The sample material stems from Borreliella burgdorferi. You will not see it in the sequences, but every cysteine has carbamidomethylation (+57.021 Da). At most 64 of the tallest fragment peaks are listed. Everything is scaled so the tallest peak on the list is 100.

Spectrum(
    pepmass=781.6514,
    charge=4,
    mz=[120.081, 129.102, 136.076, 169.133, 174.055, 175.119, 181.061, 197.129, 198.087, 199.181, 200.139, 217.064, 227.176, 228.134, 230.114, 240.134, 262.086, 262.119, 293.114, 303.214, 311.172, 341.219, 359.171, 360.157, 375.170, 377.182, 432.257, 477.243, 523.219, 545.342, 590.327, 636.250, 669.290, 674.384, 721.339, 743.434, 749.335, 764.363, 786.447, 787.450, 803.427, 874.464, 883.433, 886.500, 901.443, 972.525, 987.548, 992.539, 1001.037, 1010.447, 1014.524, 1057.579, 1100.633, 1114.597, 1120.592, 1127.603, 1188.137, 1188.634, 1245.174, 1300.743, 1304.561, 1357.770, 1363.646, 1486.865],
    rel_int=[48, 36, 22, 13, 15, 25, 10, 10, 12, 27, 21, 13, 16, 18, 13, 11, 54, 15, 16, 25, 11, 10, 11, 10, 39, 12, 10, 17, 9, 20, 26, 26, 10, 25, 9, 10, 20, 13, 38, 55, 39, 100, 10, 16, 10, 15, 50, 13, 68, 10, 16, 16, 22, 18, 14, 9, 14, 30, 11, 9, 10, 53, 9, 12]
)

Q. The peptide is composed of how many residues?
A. The peptide is 28 residues long.

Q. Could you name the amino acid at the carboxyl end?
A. It is arginine (R).

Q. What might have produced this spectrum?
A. M(ox)NINM(ox)IFNIGGDGTQKGSLLIAEEIEKR (prob. 0.99)

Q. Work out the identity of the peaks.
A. 120.081 Imm-F; 175.119 y1; 198.087 b2-CH4SO; 199.181 internal LL-CO; 200.139 internal NI-CO; 227.176 internal LL; 228.134 internal NI; 230.114 internal TQ; 262.086 b2; 262.119 internal FN; 303.214 y2; 311.172 b3-CH4SO; 375.170 b3; 432.257 y3; 545.342 y4; 636.250 b5; 674.384 y5; 721.339 a6; 743.434 y13++; 749.335 b6; 803.427 y6; 874.464 y7; 886.500 y16++; 972.525 y18++; 987.548 y8; 1001.037 y19++; 1010.447 b8; 1057.579 y20++; 1100.633 y9; 1114.597 y21++; 1188.137 y22++; 1188.634 y22++ M+1; 1300.743 y11; 1357.770 y12

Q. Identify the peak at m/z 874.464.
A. At m/z 874.464: y7, corresponding to the last 7 residues (AEEIEKR), charge 1+.

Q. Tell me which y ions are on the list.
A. y1, y2, y3, y4, y5, y6, y7, y8, y9, y11, y12, y13, y16, y18, y19, y20, y21 and y22.